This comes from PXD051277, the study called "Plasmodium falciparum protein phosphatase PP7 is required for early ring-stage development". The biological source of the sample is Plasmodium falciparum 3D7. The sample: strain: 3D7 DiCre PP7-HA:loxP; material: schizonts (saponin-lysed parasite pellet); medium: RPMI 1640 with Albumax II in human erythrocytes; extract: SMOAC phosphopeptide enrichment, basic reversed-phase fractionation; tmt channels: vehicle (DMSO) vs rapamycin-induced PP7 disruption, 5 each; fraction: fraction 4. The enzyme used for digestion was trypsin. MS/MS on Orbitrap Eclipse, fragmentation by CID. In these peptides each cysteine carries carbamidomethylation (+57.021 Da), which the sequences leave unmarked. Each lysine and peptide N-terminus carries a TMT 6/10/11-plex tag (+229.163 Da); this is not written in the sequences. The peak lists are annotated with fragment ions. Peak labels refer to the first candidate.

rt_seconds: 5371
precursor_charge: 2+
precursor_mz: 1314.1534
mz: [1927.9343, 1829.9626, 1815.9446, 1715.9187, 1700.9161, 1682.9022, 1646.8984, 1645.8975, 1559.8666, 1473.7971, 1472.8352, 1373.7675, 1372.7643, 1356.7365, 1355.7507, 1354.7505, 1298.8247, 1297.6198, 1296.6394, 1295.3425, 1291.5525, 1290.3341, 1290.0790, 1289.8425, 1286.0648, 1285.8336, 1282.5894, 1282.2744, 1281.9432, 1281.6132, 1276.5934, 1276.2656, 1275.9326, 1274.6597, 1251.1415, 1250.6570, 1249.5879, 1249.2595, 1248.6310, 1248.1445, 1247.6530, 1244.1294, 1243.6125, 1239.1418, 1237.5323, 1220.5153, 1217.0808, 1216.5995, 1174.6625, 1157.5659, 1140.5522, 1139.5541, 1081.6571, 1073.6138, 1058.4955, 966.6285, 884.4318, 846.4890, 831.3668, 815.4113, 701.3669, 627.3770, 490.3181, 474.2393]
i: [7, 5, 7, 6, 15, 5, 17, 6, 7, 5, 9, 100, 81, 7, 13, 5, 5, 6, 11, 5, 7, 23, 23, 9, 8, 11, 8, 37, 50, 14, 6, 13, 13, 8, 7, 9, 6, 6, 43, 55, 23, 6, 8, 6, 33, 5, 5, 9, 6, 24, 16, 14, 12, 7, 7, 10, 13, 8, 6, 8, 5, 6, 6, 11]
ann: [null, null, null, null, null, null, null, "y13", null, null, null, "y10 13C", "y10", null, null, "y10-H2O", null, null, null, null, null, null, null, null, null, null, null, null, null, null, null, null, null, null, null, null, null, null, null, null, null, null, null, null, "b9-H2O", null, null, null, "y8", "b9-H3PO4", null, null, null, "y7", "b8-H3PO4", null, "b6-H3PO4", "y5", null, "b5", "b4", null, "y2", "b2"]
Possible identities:
  EDLNNS(ph)SSVPTTNINELNK	0.90
  EDLNNSS(ph)SVPTTNINELNK	0.10
Precursor mass error: +1.1 ppm
Intensity explained: 34%
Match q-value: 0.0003
Protein: Serine/threonine-protein phosphatase (PF3D7_1018200, C6S3C9)
Protein positions: 1721-1739
Protein's organism: Plasmodium falciparum
Precursor neutral mass: 2626.292 Da
Order not fixed by the main ion series: E1-D2, L3-N4, S7-V9, P10-T11, N13-I14, N15-L17, N18-K19